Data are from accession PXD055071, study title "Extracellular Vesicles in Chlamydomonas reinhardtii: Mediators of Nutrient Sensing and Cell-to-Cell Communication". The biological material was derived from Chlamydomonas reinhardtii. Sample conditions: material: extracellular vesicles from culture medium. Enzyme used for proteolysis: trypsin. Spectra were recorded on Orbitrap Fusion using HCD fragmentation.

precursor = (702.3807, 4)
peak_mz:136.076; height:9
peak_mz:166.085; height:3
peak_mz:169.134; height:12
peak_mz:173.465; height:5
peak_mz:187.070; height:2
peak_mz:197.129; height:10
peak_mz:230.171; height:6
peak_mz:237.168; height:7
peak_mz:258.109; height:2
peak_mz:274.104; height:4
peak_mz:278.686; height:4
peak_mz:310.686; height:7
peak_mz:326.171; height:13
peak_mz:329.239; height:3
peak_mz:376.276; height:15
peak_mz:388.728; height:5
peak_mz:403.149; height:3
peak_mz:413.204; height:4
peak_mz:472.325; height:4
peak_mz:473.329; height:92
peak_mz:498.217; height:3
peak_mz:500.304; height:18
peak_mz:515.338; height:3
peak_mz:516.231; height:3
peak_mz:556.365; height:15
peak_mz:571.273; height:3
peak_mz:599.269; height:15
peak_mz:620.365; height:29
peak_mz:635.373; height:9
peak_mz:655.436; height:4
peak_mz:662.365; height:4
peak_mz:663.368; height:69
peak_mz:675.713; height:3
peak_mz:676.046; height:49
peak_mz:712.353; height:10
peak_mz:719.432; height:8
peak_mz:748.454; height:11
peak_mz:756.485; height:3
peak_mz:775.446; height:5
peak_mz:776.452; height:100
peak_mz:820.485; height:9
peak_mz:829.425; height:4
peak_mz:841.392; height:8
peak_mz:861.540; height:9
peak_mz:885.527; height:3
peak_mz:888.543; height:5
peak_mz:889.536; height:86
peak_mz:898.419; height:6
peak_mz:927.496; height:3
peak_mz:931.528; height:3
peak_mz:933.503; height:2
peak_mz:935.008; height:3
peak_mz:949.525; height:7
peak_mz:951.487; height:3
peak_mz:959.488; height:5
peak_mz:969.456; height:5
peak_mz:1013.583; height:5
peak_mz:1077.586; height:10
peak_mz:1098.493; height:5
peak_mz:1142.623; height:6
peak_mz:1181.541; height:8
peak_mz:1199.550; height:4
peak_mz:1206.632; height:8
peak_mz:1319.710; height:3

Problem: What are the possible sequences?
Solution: {"[TMT6plex]-VGNYLIPVESGEIEGAETVM[Oxidation]PK[TMT6plex]": 0.99}

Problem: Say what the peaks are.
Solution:
| m/z | ion |
|---|---|
| 136.08 | Imm-Y |
| 169.13 | internal PV-CO |
| 187.07 | internal GE |
| 197.13 | internal PV |
| 230.17 | whole tag |
| 237.17 | y_2^2 |
| 258.11 | internal EGA |
| 274.10 | internal ESG |
| 278.69 | y_3-CH4SO^2 |
| 310.69 | y_3^2 |
| 326.17 | internal PVE |
| 329.24 | b_1 |
| 376.28 | y_1 |
| 403.15 | internal ESGE |
| 413.20 | internal PVES |
| 473.33 | y_2 |
| 500.30 | b_3 |
| 556.37 | y_3-CH4SO |
| 599.27 | internal PVESGE |
| 620.37 | y_3 |
| 635.37 | a_4 |
| 655.44 | y_4-CH4SO |
| 663.37 | b_4 |
| 719.43 | y_4 |
| 748.45 | a_5 |
| 756.49 | y_5-CH4SO |
| 776.45 | b_5 |
| 820.49 | y_5 |
| 861.54 | a_6 |
| 885.53 | y_6-CH4SO |
| 889.54 | b_6 |
| 927.50 | y_16-CH4SO^2 |
| 949.53 | y_6 |
| 959.49 | y_16^2 |
| 1013.58 | y_8-CH4SO |
| 1077.59 | y_8 |
| 1142.62 | y_9-CH4SO |
| 1206.63 | y_9 |
| 1319.71 | y_10 |

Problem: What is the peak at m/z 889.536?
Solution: Peak at m/z 889.536, assigned b_6: the first 6 residues (VGNYLI), charge 1+.

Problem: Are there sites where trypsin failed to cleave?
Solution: Count: 0.

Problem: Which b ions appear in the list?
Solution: b1, b3, b4, b5 and b6.